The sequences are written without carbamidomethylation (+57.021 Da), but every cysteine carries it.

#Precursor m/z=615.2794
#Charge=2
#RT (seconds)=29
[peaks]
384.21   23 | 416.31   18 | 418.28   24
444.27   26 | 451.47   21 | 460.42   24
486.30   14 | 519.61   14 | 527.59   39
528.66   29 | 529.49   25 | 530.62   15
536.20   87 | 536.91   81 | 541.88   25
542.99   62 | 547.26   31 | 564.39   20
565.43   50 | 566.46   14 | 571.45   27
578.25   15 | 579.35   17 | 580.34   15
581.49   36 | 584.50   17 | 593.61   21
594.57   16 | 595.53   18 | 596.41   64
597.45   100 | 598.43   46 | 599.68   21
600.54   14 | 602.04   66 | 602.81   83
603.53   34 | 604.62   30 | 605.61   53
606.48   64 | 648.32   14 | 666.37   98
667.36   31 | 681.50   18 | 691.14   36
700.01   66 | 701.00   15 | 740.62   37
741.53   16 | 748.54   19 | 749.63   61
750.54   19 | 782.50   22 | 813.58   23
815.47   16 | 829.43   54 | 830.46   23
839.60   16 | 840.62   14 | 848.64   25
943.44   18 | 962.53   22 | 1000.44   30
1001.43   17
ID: SAAGNYTFNER - almost certain, 99%
Chemical formula: C52H76N16O19
Error: -2.5 ppm
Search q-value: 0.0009
Precursor neutral mass: 1228.544 Da
Fragment matches: b5-NH3 384.21 | y3 418.28 | b6 564.39 | y4 565.43 | y4 M+1 566.46 | parent-H2O^2 606.48 | b7-NH3 or y5-H2O 648.32 | y5 666.37 | y5 M+1 667.36 | y6 829.43 | y6 M+1 830.46 | y7 943.44 | y8 1000.44 | y8 M+1 1001.43

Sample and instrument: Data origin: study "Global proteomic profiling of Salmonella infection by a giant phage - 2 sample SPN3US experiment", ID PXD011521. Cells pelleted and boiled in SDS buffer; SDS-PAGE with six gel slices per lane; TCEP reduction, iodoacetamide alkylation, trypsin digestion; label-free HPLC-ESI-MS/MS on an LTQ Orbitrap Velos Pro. Cleavage enzyme: trypsin. Which instrument? LTQ Orbitrap Velos. The fragment scans are low resolution (about ±0.5 m/z).